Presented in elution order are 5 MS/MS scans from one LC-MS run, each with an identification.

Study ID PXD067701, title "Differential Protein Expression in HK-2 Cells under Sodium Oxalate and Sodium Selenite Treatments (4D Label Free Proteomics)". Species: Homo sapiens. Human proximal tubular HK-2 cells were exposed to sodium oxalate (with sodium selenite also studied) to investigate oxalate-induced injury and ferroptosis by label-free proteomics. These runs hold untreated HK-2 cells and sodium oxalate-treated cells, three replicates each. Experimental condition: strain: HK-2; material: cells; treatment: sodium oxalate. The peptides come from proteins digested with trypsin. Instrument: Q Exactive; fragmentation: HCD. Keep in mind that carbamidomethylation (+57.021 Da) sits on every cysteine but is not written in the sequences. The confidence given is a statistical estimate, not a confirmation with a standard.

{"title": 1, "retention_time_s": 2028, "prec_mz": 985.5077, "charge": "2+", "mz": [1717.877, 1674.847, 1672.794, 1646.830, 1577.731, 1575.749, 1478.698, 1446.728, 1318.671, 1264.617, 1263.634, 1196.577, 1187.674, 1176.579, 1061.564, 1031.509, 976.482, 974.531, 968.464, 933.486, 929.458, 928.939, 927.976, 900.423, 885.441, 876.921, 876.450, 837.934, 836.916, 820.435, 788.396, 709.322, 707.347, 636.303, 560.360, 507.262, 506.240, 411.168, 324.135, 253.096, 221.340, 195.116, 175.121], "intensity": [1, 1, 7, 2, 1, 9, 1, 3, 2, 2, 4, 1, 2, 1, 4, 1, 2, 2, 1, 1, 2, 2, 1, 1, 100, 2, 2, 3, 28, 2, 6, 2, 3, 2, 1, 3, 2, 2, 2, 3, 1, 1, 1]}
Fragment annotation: y1 at 175.121 | y5 at 560.360 | y9 at 974.531 | y12 at 1318.671 | y13 at 1446.728 | y15 at 1646.830 | y16 at 1717.877 | y17++ at 927.976 | b2 at 253.096 | b3 at 324.135 | b4 at 411.168 | b5-H2O at 506.240 | parent-H2O++ at 976.482
Proposed sequence: DHASIQMNVAEVDKVTGR - 90% / LSPPPSQSDQLLAESSSAR - 5%
The evidence is split between these peptides.

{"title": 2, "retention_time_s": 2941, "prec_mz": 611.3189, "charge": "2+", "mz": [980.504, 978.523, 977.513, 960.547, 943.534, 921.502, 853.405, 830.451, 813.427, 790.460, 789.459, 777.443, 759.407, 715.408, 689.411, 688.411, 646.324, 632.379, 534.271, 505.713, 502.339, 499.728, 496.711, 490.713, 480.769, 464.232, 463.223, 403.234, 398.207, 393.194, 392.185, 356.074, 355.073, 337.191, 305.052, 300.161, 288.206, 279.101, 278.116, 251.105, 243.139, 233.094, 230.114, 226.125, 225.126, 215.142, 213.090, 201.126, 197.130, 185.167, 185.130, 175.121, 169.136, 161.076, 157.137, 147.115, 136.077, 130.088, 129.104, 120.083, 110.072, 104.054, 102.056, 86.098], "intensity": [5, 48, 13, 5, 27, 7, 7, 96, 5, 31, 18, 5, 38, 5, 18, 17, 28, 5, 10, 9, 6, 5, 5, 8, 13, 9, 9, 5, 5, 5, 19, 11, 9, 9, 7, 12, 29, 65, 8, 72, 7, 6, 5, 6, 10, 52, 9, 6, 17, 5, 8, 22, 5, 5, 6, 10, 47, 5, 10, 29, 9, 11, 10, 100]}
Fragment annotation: y1 at 175.121 | y2 at 288.206 | y3 at 403.234 | y5 at 646.324 | y6 at 759.407 | y7 at 830.451 | y8 at 943.534 | b2 at 279.101 | b3 at 392.185 | b4 at 463.223 | y7-NH3 at 813.427 | a2 at 251.105 | int. IA-CO at 157.137 | int. IA at 185.130 | imm. L/I at 86.098 | imm. E at 102.056 | imm. Y at 136.077
Proposed sequence: DYIALNEDLR - 95%

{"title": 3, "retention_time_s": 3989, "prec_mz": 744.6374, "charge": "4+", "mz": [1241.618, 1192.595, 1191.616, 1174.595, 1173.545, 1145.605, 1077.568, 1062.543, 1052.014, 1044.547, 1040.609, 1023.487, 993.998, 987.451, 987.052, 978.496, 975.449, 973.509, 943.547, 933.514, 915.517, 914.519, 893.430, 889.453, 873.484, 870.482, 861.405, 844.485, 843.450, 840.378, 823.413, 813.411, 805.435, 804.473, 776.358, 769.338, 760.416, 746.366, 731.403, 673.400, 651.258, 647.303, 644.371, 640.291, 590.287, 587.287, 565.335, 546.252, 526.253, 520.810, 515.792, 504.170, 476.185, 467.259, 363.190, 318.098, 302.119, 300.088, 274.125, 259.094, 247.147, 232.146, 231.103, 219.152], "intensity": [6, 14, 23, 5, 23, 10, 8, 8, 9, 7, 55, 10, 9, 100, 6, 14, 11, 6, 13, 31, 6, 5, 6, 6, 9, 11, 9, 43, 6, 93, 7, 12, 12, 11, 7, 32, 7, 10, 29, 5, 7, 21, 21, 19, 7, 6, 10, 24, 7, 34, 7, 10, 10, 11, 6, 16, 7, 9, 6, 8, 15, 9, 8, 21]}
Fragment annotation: y6 at 673.400 | y8 at 915.517 | y9++ at 515.792 | y14++ at 813.411 | y15++ at 893.430 | y17++ at 978.496 | y18++ at 1052.014 | b6 at 760.416 | b7 at 873.484 | b9 at 1077.568
Proposed sequence: KFIQENIFGICPHMTEDNKDLIQGK - 90%

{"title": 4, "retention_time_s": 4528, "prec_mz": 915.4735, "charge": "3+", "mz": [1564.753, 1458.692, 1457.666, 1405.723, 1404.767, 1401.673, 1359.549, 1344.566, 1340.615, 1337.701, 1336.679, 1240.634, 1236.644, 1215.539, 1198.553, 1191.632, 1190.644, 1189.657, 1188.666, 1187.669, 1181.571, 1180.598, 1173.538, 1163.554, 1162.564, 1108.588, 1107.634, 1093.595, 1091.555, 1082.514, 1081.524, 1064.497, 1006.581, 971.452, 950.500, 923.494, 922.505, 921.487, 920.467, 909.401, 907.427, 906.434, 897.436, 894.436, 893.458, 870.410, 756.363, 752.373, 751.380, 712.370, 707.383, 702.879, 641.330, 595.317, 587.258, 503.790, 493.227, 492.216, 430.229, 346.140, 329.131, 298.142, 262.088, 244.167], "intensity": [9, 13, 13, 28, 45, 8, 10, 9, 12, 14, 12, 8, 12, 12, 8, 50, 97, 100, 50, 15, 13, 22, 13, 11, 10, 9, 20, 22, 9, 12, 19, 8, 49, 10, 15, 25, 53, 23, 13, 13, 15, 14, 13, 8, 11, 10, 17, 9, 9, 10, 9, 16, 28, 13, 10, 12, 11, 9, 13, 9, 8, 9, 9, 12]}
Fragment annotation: y10 at 1006.581 | y10++ at 503.790 | y11 at 1107.634 | y12 at 1236.644 | y14 at 1404.767 | y14++ at 702.879 | y15 at 1564.753 | b6 at 707.383 | b7 at 893.458 | b8 at 950.500 | b9 at 1081.524 | b10 at 1180.598 | b11 at 1340.615 | b9-NH3 at 1064.497 | b10-H2O at 1162.564 | b10-NH3 at 1163.554 | int. PAE at 298.142 | int. CPA at 329.131
Proposed sequence: QLHNTLWGMVCPAETPEGHAVGLVK - 90%

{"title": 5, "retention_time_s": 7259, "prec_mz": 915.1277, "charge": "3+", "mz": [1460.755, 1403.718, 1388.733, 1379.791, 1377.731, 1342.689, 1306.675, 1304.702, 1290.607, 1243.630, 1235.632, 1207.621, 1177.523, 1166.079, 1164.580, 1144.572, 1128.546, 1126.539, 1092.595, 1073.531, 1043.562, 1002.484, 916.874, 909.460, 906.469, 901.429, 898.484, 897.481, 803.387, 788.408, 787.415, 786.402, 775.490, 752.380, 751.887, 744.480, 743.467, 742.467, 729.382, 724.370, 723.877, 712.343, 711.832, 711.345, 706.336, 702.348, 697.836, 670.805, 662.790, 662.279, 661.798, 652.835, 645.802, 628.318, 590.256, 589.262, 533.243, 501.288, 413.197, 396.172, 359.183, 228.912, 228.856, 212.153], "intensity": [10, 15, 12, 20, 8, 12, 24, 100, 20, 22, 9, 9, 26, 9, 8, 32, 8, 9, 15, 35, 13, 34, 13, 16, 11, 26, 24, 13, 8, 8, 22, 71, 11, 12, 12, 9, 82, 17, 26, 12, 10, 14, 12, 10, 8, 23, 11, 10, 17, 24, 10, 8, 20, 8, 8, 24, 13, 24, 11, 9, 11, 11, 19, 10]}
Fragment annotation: y6 at 775.490 | y9 at 1092.595 | y10 at 1207.621 | y11 at 1304.702 | y11++ at 652.835 | y13 at 1460.755 | y20++ at 1166.079 | b3 at 413.197 | b11++ at 670.805 | b3-NH3 at 396.172 | b11-H2O++ at 661.798 | b11-NH3++ at 662.279
Proposed sequence: QFHFTSWPDHGVPDTTDLLINFR - 90%